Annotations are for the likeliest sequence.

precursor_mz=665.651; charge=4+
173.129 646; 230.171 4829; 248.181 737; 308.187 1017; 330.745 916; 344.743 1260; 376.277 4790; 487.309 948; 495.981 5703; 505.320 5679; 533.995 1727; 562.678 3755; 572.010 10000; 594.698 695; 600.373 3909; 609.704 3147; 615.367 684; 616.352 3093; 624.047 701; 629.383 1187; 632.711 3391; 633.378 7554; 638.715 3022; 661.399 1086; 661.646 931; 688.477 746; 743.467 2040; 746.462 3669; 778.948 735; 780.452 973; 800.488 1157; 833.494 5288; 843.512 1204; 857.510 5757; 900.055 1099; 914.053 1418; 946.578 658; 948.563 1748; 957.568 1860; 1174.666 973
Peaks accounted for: 230.17 -> cleaved tag, 308.19 -> y3-H2O^2+, 344.74 -> b2^2+, 376.28 -> y1, 487.31 -> y2-H2O, 495.98 -> b7^3+, 505.32 -> y2, 534.00 -> b8^3+, 572.01 -> b9^3+, 609.70 -> b10^3+, 615.37 -> y3-H2O, 616.35 -> y3-NH3, 633.38 -> y3, 638.72 -> b11^3+, 661.40 -> precursor-NH3^4+, 661.65 -> precursor-NH3^4+ 13C, 688.48 -> b2, 743.47 -> b7^2+, 746.46 -> y4, 800.49 -> b8^2+, 833.49 -> y5, 857.51 -> b9^2+, 914.05 -> b10^2+, 946.58 -> y6, 948.56 -> b11-H2O^2+, 957.57 -> b11^2+, 1174.67 -> y8
Top candidate: [TMT6plex]-TK[TMT6plex]PVK[TMT6plex]EDNNLSLQEK[TMT6plex] (confident, 99%)
PTMs: a TMT 6/10/11-plex tag on the N-terminus, a TMT 6/10/11-plex tag on K2, a TMT 6/10/11-plex tag on K5 and a TMT 6/10/11-plex tag on K15
Calculated mass: 2658.5728 Da
Explained intensity: 80%
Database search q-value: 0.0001
Precursor neutral mass: 2658.575 Da

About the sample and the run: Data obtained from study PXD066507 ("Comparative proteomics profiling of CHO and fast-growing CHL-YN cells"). The material is from Cricetulus griseus. Recorded for this sample: tmt channels: CHO-K1-IgG cells, CHL-YN-IgG cells, lung tissue (triplicates); fraction: 24. Digestion enzyme: trypsin. Mass spectrometer Orbitrap Fusion Lumos, fragmentation HCD.